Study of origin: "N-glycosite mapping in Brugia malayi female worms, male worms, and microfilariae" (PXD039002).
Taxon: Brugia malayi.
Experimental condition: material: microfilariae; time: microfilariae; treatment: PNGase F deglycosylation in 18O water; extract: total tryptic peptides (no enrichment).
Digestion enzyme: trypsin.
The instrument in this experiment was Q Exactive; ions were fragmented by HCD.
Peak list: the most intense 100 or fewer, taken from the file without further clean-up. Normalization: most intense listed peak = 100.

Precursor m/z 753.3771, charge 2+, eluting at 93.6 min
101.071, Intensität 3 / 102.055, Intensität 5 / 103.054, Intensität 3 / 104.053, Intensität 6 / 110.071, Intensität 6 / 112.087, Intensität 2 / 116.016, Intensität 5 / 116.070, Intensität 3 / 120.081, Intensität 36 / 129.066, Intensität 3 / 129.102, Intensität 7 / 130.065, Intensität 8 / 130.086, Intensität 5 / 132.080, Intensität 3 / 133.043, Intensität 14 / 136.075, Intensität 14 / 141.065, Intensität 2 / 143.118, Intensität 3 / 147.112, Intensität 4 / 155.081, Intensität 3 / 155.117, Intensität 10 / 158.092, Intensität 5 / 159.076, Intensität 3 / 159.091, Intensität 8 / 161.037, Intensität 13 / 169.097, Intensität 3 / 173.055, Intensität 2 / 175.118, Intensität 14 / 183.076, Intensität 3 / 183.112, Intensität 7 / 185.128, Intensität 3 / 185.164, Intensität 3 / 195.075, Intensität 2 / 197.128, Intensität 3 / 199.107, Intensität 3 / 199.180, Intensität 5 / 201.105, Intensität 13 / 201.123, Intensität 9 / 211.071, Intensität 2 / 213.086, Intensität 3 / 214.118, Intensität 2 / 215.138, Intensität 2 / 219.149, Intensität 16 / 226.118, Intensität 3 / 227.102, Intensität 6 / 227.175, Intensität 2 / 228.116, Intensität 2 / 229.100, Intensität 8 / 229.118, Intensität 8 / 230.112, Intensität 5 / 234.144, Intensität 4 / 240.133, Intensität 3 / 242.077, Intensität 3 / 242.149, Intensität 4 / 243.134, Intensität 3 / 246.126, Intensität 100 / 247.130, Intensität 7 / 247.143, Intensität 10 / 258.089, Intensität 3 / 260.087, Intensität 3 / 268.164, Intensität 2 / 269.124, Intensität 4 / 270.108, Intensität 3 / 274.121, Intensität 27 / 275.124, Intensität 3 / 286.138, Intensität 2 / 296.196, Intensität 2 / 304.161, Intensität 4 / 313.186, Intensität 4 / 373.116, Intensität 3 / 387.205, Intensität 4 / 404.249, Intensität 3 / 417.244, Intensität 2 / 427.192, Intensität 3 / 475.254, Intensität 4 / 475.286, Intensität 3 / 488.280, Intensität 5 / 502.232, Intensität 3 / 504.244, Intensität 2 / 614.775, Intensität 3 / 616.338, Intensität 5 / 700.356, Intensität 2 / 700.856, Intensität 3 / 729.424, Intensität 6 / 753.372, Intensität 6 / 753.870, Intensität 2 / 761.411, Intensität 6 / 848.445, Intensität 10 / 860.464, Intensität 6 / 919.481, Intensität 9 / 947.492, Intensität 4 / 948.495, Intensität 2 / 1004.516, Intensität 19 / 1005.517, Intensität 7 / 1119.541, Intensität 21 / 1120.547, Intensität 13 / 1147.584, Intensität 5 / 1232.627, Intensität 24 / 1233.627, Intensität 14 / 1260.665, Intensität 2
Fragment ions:
mz,ion
175.118,y1
304.161,y2
417.244,y3
488.280,y4
616.338,y5
729.424,y6
860.464,y7
947.492,y8
1004.516,y9
1119.541,y10
1232.627,y11
274.121,b2
387.205,b3
502.232,b4
158.092,y1-NH3
133.043,a1
246.126,a2
753.372,prec 2+
173.055,DG internal
185.128,AI internal
199.180,II-CO internal
201.123,ID-CO internal
215.138,IE-CO internal
227.175,II internal
229.118,ID internal
242.077,DGS-H2O internal
242.149,LQ internal
243.134,IE internal
260.087,DGS internal
286.138,IDG internal
313.186,LQA internal
101.071,Q immonium
102.055,E immonium
104.053,M immonium
112.087,R-NH3 immonium
247.130,a2 iso1
275.124,b2 iso1
753.870,prec 2+ iso1
948.495,y8 iso1
1005.517,y9 iso1
1120.547,y10 iso1
1233.627,y11 iso1
Interpretation: C[Carbamidomethyl]IIDGSMLQAIER, very strong, 99%
Mods: carbamidomethylation on C1
Molecular formula: C62H108N18O21S2
Theoretical neutral mass: 1504.7378 Da
Error: +1.2 ppm
Bond coverage: 11 of 12
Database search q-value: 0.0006
Termini: one end was not made by the enzyme